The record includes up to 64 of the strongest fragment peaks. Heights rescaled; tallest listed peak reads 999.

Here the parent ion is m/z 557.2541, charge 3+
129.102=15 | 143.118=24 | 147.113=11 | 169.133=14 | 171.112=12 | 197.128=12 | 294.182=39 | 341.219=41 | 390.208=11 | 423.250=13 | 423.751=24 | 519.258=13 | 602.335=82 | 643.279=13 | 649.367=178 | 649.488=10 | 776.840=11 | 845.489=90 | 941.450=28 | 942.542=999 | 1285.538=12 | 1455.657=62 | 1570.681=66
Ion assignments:
y3	390.208
y4	519.258
y7	941.450
y10	1285.538
y10^2	643.279
y12	1455.657
y13	1570.681
y13-H2O^2	776.840
Possible peptides:
1. VDGLNDDYKMESQR: 90%
Chemical formula: C68H108N20O27S
Theoretical neutral mass: 1668.7413 Da
Precursor error: -0.5 ppm
Cleavages seen: 6 of 13
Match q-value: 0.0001
Precursor neutral mass: 1668.740 Da

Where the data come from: The study's record names Spodoptera frugiperda and Trichoplusia ni. Conditions of this sample: strain: High Five; material: cells; extract: tryptic peptides, high pH reversed-phase prefractionated; method: MaxQuant Andromeda peak list, HCD FTMS. Proteolysis: trypsin. The software merged each recognised isotope cluster into one peak at charge 1.